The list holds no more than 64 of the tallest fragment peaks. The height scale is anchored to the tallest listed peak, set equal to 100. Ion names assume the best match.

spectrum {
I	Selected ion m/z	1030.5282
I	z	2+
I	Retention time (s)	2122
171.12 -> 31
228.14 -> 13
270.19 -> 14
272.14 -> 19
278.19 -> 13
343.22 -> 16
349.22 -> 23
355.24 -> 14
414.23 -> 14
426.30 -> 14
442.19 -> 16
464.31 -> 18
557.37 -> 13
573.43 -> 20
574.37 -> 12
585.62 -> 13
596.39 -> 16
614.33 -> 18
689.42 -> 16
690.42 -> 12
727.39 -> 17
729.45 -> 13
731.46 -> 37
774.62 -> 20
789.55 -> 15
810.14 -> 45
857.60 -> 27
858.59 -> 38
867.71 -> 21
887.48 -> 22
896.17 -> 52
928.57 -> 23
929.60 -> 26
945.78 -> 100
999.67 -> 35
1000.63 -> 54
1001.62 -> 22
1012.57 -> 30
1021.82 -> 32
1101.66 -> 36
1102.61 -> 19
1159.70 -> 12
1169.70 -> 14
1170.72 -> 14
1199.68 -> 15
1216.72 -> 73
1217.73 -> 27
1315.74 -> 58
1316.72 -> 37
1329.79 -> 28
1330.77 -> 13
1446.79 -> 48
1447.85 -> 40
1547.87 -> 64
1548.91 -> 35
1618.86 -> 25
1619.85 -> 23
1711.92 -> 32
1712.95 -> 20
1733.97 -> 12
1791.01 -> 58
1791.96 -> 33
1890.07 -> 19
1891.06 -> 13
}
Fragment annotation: 278.19 [y2 +MK], 349.22 [y3 +A], 464.31 [y4 +D], 731.46 [y7 +PAV], 887.48 [y8 +R], 1000.63 [y9 +L], 1101.66 [y10 +T], 1216.72 [y11 +D], 1315.74 [y12 +V], 1446.79 [y13 +M], 1547.87 [y14 +T], 774.62 [y14++], 1618.86 [y15 +A], 810.14 [y15++], 1733.97 [y16 +D], 867.71 [y16++], 1791.01 [y17 +G], 896.17 [y17++], 1890.07 [y18 +V], 945.78 [y18++], 171.12 [b2 +AV], 270.19 [b3 +V], 442.19 [b5 +GD], 614.33 [b7 +AT], 1329.79 [b13], 1711.92 [b17], 1199.68 [y11-NH3], 596.39 [b7-H2O], 727.39 [b8-H2O], 414.23 [a5], 1021.82 [p-H2O++], 1001.62 [y9 iso1], 1102.61 [y10 iso1], 1217.73 [y11 iso1], 1316.72 [y12 iso1], 1330.77 [b13 iso1], 1447.85 [y13 iso1], 1548.91 [y14 iso1], 1619.85 [y15 iso1], 1712.95 [b17 iso1], 1791.96 [y17 iso1], 1891.06 [y18 iso1]
ID: AVVGDATMVDTLRPAVDAMK
P(correct): 0.99
Close rivals: none close
PTMs: none | Monoisotopic mass: 2059.0442 Da | Bond coverage: 15 of 19 | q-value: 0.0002 | Order not shown by the fragments: A1-V2, P14-V16, M19-K20

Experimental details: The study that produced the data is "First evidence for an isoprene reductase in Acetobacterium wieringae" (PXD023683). Sample conditions: organism: enrichment culture (Acetobacterium wieringae and Comamonas sp.); material: cells; medium: H2/bicarbonate minimal medium; treatment: no isoprene; time: 10 days. The peptides result from digestion with trypsin. Acquisition: HCD on Orbitrap Fusion Lumos. Fragment tolerance: 0.5 m/z.